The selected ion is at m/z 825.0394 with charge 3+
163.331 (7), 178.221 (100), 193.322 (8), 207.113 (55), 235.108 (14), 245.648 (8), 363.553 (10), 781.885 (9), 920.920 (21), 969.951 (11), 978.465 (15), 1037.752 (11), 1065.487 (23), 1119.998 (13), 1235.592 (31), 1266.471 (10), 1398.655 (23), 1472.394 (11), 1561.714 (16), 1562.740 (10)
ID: SFEGNVFMYYGLSNFYQNHR (prob. 90%)
Backbone bonds with an ion: 6 of 19
Protein match: Cell cycle control protein 50A (TMEM30A, Q9NV96)
Location: 113-132
Taxon: Homo sapiens
Order taken from the database: S1-F2, E3-N5, V6-M8, G11-L12, S13-R20
Fragment assignments: 1065.487: y8, 1235.592: y10, 1398.655: y11, 1561.714: y12, 969.951: y15(2+), 1119.998: y18(2+), 235.108: b2, 207.113: a2

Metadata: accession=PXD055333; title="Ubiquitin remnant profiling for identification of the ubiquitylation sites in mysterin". Sampled organism(s): Homo sapiens. Conditions of this sample: strain: HEK293T; material: cells; extract: K-ε-GG ubiquitin remnant peptide enrichment. The protease used was trypsin. The spectra come from Orbitrap Fusion Lumos, and fragmentation was by HCD.